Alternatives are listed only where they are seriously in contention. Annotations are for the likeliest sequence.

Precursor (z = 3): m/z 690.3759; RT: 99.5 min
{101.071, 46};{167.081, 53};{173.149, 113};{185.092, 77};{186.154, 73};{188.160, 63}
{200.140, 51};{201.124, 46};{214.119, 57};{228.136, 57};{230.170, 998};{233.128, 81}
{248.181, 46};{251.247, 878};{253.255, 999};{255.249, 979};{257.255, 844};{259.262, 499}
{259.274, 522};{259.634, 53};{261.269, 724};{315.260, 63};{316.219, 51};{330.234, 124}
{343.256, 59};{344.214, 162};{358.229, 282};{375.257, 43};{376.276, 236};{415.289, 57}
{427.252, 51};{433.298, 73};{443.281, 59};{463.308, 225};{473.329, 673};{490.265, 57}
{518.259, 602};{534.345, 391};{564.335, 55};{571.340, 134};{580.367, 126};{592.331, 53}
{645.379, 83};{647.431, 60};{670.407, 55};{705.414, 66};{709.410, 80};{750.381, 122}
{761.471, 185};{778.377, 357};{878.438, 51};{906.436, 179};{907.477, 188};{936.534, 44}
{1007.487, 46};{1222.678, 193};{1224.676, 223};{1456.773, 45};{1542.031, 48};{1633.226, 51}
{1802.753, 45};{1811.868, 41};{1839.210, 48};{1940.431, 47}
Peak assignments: y1 +K[+229.1629] 376.276 | y2 +S 463.308 | y3 +A 534.345 | y4 +I 647.431 | y5 +N 761.471 | b1 +[+229.1629]-Q 358.229 | b2 +C[+57.0215] 518.259 | b4 +PY 778.377 | b5 +Q 906.436 | b6 +T 1007.487 | a1 330.234 | a2 490.265 | a4 750.381 | a5 878.438 | imm(Q) 101.071 | whole tag 230.170
Hits:
1. [+229.1629]-QC[+57.0215]PYQTTTVNIASK[+229.1629] | very high, 99%
PTMs: a TMT 6/10/11-plex tag on the N-terminus, carbamidomethylation on C2 and a TMT 6/10/11-plex tag on K14
Molecular formula: C84[13C]8H151N21[15N]2O28S
Precursor error: +1.4 ppm
Intensity explained: 30%
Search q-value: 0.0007
Protein: Uncharacterized protein (MGAL_10B058600, A0A8B6F3H4)
Protein positions: 1065-1078
Species: Mytilus galloprovincialis
Order taken from the database: P3-Y4, T7-V9

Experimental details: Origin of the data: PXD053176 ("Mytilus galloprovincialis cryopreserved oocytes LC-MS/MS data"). Source species: Mytilus galloprovincialis. The sample: material: oocytes; multiplexed conditions: seawater control, DMSO 1.5 M, ethylene glycol 1.5 M, each cryoprotectant with flash freezing or monitored slow freezing; fraction: 5. Digestion enzyme: trypsin. Measurements were performed with LTQ Orbitrap Elite as the instrument.